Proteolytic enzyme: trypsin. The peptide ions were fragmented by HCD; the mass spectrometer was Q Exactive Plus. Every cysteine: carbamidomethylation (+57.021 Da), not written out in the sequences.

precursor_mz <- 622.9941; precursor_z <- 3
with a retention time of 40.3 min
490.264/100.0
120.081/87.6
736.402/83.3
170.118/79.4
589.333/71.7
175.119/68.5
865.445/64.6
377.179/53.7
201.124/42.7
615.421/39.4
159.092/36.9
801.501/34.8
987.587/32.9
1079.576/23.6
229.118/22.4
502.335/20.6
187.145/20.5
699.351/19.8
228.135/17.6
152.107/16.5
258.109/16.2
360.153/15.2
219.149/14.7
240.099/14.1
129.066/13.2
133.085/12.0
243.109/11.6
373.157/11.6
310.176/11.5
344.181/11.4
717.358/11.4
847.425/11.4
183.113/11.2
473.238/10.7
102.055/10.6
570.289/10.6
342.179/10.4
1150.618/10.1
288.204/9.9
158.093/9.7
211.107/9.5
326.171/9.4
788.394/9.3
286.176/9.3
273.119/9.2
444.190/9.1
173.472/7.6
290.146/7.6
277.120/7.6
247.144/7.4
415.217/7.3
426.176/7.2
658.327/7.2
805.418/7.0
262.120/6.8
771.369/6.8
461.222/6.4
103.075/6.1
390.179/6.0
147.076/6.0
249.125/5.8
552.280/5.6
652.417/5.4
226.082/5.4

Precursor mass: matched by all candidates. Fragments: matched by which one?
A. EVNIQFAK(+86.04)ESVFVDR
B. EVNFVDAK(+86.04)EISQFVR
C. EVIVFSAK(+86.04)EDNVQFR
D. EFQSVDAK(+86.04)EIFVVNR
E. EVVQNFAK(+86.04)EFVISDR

E
Matched b and y ion counts: 3 for A, 2 for B, 2 for C, 2 for D and 13 for E.

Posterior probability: 0.90
Fragment assignments: 102.055 a1; 120.081 Imm-F; 158.093 y1-NH3; 175.119 y1; 201.124 a2; 211.107 b2-H2O; 219.149 FV-CO internal; 228.135 VQ internal; 229.118 b2; 243.109 QN internal; 247.144 FV internal; 249.125 EF-CO internal; 262.120 NF internal; 273.119 y2-NH3; 277.120 EF internal; 286.176 AK(+86.04) internal; 290.146 y2; 310.176 b3-H2O; 326.171 K(+86.04)E-H2O internal; 342.179 VQN internal; 344.181 K(+86.04)E internal; 360.153 y3-NH3; 377.179 y3; 390.179 QNF internal; 415.217 AK(+86.04)E internal; 473.238 y4-NH3; 490.264 y4; 552.280 b5-H2O; 570.289 b5; 589.333 y5; 699.351 b6-H2O; 717.358 b6; 736.402 y6; 771.369 b7-NH3; 788.394 b7; 865.445 y7; 1079.576 y8; 1150.618 y9